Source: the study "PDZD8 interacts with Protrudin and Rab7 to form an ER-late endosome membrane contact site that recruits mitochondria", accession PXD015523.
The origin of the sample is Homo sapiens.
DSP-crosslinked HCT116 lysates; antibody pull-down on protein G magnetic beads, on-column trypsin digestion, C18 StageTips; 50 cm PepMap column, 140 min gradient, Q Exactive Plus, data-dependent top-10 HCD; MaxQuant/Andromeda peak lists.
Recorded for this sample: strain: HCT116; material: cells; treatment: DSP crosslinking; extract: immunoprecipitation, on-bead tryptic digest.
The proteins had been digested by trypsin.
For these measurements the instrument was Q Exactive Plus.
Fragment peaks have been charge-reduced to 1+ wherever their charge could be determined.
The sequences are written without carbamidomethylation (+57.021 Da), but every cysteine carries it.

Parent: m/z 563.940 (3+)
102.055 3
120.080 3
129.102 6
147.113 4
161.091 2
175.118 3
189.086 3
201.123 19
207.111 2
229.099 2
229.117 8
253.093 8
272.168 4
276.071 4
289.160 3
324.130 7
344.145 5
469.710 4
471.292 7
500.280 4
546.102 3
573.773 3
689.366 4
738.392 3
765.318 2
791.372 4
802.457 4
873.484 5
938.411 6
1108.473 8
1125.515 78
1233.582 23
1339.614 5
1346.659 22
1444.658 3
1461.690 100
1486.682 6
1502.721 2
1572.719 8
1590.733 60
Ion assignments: [(175.118, "y1"), (289.160, "y2"), (573.773, "y9^2+"), (1233.582, "y10"), (1346.659, "y11"), (1461.690, "y12"), (1590.733, "y13"), (229.117, "b2"), (344.145, "b3"), (1444.658, "y12-NH3"), (1572.719, "y13-H2O"), (201.123, "a2"), (102.055, "Imm-E")]
Best match: VEDLSLREENSENR
Estimated probability: 99%
Modified residues: none | Share of listed intensity explained: 58% | Cleavages seen: 7 of 13 | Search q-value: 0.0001 | Protein match: Dedicator of cytokinesis protein 5 (DOCK5, Q9H7D0) | Organism: Homo sapiens